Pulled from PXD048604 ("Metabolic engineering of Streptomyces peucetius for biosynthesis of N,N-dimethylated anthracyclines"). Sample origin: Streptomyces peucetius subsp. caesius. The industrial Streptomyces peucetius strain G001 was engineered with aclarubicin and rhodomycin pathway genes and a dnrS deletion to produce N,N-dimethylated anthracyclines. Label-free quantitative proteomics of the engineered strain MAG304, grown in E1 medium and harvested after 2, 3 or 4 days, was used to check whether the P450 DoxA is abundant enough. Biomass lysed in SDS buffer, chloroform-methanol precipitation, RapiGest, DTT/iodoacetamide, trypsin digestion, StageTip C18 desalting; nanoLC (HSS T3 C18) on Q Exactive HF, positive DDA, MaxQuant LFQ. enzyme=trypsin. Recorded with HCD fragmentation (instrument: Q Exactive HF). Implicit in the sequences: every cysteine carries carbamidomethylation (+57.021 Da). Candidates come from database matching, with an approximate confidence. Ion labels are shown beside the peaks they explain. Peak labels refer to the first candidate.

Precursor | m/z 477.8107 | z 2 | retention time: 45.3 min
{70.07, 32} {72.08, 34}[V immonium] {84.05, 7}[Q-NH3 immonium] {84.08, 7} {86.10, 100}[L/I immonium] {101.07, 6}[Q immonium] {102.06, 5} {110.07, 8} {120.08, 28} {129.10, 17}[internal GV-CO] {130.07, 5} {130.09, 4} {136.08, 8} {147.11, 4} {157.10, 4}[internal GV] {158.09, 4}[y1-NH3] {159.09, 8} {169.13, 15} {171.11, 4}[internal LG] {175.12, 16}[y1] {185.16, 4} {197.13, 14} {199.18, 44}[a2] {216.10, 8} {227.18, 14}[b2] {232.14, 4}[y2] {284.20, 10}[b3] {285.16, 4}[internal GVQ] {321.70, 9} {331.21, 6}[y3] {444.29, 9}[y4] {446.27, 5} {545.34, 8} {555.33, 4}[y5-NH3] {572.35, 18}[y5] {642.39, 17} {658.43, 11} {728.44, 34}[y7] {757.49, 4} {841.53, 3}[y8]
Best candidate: LLGVQIVGR (99%)
PTMs: none
Elemental formula: C43H79N13O11
Explained intensity: 63%
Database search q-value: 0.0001
Protein: FAD-dependent oxidoreductase (OGH68_29170, A0ABY6IH14)
Protein positions: 400-408
Organism: Streptomyces peucetius
Precursor neutral mass: 953.607 Da
Order not fixed by the main ion series: none